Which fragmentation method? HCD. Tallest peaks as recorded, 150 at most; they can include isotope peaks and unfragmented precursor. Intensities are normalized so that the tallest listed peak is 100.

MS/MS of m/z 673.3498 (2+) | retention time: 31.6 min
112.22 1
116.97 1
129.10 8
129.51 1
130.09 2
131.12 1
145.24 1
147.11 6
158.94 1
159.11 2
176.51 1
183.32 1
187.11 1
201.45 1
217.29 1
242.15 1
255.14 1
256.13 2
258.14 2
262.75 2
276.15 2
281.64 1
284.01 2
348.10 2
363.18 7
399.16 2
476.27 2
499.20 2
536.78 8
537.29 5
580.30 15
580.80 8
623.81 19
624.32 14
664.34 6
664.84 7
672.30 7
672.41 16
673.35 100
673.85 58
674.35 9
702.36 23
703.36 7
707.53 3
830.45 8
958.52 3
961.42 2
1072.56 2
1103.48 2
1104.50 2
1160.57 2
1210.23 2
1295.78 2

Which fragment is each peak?
y1 +K = 147.11, y2 +E = 276.15, y3 +S = 363.18, y4 +L = 476.27, y6 +PE = 702.36, y7 +K = 830.45, y9 +GA = 958.52, y10 +N = 1072.56, y10++ = 536.78, y11++ +S = 580.30, y12++ +S = 623.81, b2 +VS = 187.11, y1-H2O = 129.10, y1-NH3 = 130.09, y2-H2O = 258.14, b3-H2O = 256.13, a2 = 159.11, prec-H2O++ = 664.34, prec-NH3++ = 664.84, prec++ = 673.35, y11++ iso1 = 580.80, y12++ iso1 = 624.32, prec++ iso1 = 673.85, prec++ iso2 = 674.35, y6 iso1 = 703.36

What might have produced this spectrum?
VSSNGAKPELSEK
Confidence: very strong

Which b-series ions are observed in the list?
b2.

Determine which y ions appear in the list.
y1, y2, y3, y4, y6, y7, y9, y10, y11 and y12.

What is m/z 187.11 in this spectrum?
m/z 187.11 is labelled b2, which refers to the first 2 residues (VS), charge 1+.

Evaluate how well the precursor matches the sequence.
We calculate m/z 673.3515, so the error is -2.6 ppm.